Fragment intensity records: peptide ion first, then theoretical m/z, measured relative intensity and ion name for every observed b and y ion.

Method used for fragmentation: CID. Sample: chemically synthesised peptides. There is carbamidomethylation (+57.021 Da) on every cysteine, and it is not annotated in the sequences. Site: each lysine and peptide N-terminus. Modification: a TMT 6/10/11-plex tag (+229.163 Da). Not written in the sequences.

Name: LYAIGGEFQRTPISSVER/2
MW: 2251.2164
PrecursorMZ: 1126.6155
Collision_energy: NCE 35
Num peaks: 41
343.254 12 b1
403.230 5 y3
490.262 10 y4
506.318 29 b2
522.793 2 y9^2+
577.355 59 b3
586.823 5 y10^2+
660.357 10 y11^2+
682.880 2 b10^2+
690.439 49 b4
724.878 2 y12^2+
733.404 15 b11^2+
747.460 17 b5
753.389 7 y13^2+
781.900 15 y14^2+
787.431 56 y7
804.482 7 b6
838.442 17 y15^2+
873.960 17 y16^2+
881.988 17 b14^2+
888.479 27 y8
925.504 12 b15^2+
933.524 54 b7
955.492 10 y17^2+
975.038 32 b16^2+
1039.560 100 b17^2+
1044.580 22 y9
1080.593 22 b8
1172.638 2 y10
1208.651 10 b9
1319.707 27 y11
1364.752 24 b10
1448.749 17 y12
1465.800 15 b11
1505.771 2 y13
1562.853 7 b12
1675.876 15 y15
1746.913 2 y16
1762.969 5 b14
1850.001 7 b15
1949.069 5 b16

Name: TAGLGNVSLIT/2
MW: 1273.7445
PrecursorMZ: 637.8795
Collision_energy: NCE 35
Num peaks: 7
233.150 14 y2
433.266 7 y4
572.361 14 b4
703.398 14 y7
842.493 29 b7
929.525 14 b8
1042.609 100 b9

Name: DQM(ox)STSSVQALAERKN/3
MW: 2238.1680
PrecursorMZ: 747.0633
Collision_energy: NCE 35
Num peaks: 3
345.197 100 b1
716.409 100 y11^2+
947.996 100 y15^2+

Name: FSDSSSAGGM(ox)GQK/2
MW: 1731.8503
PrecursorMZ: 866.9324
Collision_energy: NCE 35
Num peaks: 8
376.276 17 y1
561.356 17 y3
579.298 100 b3
666.330 50 b4
753.362 33 b5
822.434 67 y6
840.394 33 b6
1154.567 50 y10

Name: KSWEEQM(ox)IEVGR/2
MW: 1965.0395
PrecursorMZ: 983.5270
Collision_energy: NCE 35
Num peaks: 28
331.209 46 y3
424.718 2 y7^2+
460.251 17 y4
573.336 15 y5
587.428 80 b1
623.845 11 b6^2+
646.801 7 y10^2+
674.460 22 b2
690.317 2 y11^2+
697.363 13 b7^2+
720.371 7 y6
753.905 15 b8^2+
818.426 39 b9^2+
848.429 48 y7
860.539 26 b3
867.960 26 b10^2+
896.471 33 b11^2+
989.582 63 b4
1106.515 11 y9
1118.625 100 b5
1246.683 28 b6
1292.594 13 y10
1379.626 48 y11
1393.719 9 b7
1506.803 9 b8
1635.845 43 b9
1734.914 9 b10
1791.935 13 b11

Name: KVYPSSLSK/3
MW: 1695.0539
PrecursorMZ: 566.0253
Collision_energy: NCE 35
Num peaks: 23
294.218 11 b1^2+
343.752 28 b2^2+
375.732 1 y5^2+
376.276 12 y1
424.258 11 y6^2+
425.284 100 b3^2+
463.308 25 y2
473.810 6 b4^2+
505.790 5 y7^2+
517.326 12 b5^2+
555.324 3 y8^2+
576.392 9 y3
587.428 5 b1
617.384 14 b7^2+
660.900 7 b8^2+
663.424 11 y4
686.497 5 b2
750.456 9 y5
847.509 56 y6
849.560 13 b3
1010.572 6 y7
1109.640 2 y8
1233.761 1 b7

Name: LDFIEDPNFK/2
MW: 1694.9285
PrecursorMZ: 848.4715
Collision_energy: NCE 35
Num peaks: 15
343.254 3 b1
376.276 4 y1
458.281 19 b2
523.344 4 y2
605.350 8 b3
637.387 1 y3
718.434 10 b4
734.440 100 y4
962.503 79 b6
978.509 5 y6
1091.593 4 y7
1173.599 1 b8
1238.662 11 y8
1320.667 2 b9
1353.689 3 y9

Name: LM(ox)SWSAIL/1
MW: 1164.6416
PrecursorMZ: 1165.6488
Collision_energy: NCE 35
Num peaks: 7
490.290 2 b2
577.322 4 b3
676.366 1 y6
763.401 9 b4
850.433 13 b5
921.470 39 b6
1034.554 100 b7

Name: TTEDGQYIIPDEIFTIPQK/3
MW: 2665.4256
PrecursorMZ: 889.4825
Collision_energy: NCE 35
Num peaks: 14
376.276 3 y1
601.387 63 y3
708.900 4 y10^2+
714.471 6 y4
733.357 1 b5
765.442 1 y11^2+
815.519 4 y5
861.415 6 b6
962.587 3 y6
967.545 6 y14^2+
1024.479 100 b7
1137.562 5 b8
1250.647 22 b9
1416.794 2 y10

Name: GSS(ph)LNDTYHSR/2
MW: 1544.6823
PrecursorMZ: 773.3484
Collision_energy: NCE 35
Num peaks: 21
262.151 2 y2
287.192 4 b1
374.224 5 b2
399.210 11 y3
446.699 2 y7^2+
503.241 2 y8^2+
541.222 2 b3
562.273 13 y4
630.256 4 y10^2+
642.777 8 b9^2+
654.306 23 b4
663.321 100 y5
686.293 9 b10^2+
778.348 3 y6
883.376 45 b6
892.391 10 y7
984.424 2 b7
1005.475 35 y8
1172.473 1 y9
1284.546 5 b9
1371.578 4 b10

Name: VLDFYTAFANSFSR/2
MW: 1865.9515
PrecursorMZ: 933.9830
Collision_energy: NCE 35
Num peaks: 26
329.239 18 b1
409.219 2 y3
414.704 2 y7^2+
442.323 13 b2
496.251 3 y4
557.350 97 b3
610.294 5 y5
681.331 10 y6
704.418 23 b4
769.867 3 y13^2+
828.400 13 y7
867.481 22 b5
899.437 17 y8
968.529 13 b6
1000.485 24 y9
1039.566 18 b7
1163.548 23 y10
1186.635 17 b8
1257.672 8 b9
1310.616 100 y11
1371.715 5 b10
1425.643 23 y12
1458.747 2 b11
1538.727 28 y13
1605.815 2 b12
1692.847 3 b13

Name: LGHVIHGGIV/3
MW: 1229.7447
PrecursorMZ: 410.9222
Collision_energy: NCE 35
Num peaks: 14
118.086 1 y1
231.170 1 y2
269.171 9 b3^2+
318.705 4 b4^2+
347.716 1 y7^2+
400.276 3 b2
443.777 12 b6^2+
472.287 3 b7^2+
500.798 56 b8^2+
537.335 5 b3
557.340 100 b9^2+
595.356 5 y6
694.425 4 y7
749.487 4 b5

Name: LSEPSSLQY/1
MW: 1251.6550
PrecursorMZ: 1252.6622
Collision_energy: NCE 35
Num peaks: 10
430.286 9 b2
559.329 58 b3
656.382 4 b4
694.341 19 y6
743.414 13 b5
823.383 1 y7
830.446 35 b6
910.415 2 y8
943.530 52 b7
1071.588 100 b8

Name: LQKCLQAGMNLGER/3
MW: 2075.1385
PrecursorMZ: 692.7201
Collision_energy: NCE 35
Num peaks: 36
294.659 3 y5^2+
304.162 1 y2
343.254 15 b1
360.179 1 y6^2+
361.183 4 y3
388.690 1 y7^2+
414.789 12 b3^2+
424.208 1 y8^2+
471.313 9 b2
474.267 23 y4
488.237 4 y9^2+
494.804 39 b4^2+
544.779 24 y10^2+
551.346 41 b5^2+
588.310 12 y5
615.376 68 b6^2+
624.795 4 y11^2+
650.894 28 b7^2+
679.405 23 b8^2+
719.350 8 y6
744.925 23 b9^2+
776.372 32 y7
801.947 100 b10^2+
803.424 43 y12^2+
828.571 4 b3
847.409 42 y8
858.489 46 b11^2+
867.453 43 y13^2+
886.999 30 b12^2+
951.521 85 b13^2+
975.468 27 y9
988.601 1 b4
1088.552 9 y10
1101.685 4 b5
1229.744 9 b6
1248.582 8 y11